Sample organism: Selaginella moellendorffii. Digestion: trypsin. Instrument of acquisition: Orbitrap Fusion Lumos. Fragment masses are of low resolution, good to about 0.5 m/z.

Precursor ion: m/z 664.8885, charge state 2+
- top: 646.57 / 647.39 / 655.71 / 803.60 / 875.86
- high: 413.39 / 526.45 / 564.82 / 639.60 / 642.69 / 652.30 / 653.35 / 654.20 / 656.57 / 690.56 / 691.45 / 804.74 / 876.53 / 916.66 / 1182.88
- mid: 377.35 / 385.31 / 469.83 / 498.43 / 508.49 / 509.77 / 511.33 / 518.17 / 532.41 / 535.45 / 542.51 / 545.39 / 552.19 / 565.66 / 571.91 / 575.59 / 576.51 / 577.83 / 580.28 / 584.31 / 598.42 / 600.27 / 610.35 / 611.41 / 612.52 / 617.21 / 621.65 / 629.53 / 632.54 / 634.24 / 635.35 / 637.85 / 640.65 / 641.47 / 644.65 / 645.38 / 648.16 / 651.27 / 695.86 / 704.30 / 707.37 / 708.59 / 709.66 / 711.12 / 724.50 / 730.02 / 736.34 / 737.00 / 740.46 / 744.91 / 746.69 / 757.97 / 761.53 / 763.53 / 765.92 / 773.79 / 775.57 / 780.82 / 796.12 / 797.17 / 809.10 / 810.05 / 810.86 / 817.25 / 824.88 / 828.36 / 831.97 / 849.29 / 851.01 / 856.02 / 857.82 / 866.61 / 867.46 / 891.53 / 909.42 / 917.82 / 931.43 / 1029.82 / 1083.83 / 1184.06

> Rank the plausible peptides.
GIELILDTEVVK
Confidence: confident, 99%

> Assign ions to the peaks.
{"575.59": "y5", "690.56": "y6", "803.60": "y7", "916.66": "y8", "1029.82": "y9", "413.39": "b4", "526.45": "b5", "639.60": "b6", "1083.83": "b10", "1182.88": "b11", "508.49": "b5-H2O", "621.65": "b6-H2O", "385.31": "a4", "655.71": "precursor-H2O++", "640.65": "b6 13C", "691.45": "y6 13C", "804.74": "y7 13C", "917.82": "y8 13C", "1184.06": "b11 13C"}